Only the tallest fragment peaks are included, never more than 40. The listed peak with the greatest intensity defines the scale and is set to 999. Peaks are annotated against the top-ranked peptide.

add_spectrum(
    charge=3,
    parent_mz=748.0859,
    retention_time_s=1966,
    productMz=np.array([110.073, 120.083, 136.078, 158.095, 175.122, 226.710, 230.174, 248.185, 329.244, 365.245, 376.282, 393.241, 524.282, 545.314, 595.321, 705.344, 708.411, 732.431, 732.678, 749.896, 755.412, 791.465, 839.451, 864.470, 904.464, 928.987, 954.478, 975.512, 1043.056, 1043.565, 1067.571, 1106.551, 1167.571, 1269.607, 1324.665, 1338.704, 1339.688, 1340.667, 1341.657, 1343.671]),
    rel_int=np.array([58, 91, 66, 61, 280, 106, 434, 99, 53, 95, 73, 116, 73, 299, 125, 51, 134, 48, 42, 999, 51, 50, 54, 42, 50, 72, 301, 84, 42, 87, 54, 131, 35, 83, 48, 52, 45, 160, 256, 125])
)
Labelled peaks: 120.083 Imm-F, 136.078 Imm-Y, 158.095 y1-NH3, 175.122 y1, 230.174 intact tag, 365.245 a1, 393.241 b1, 975.512 y8-NH3
Assignment: (+229.16)-YELEK(+229.16)EEEFAEIVR [60%]

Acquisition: Taxonomy: Arabidopsis thaliana. Sample conditions: material: whole seedlings. The digesting enzyme was trypsin. Tandem mass spectra were obtained on Q Exactive by means of HCD fragmentation.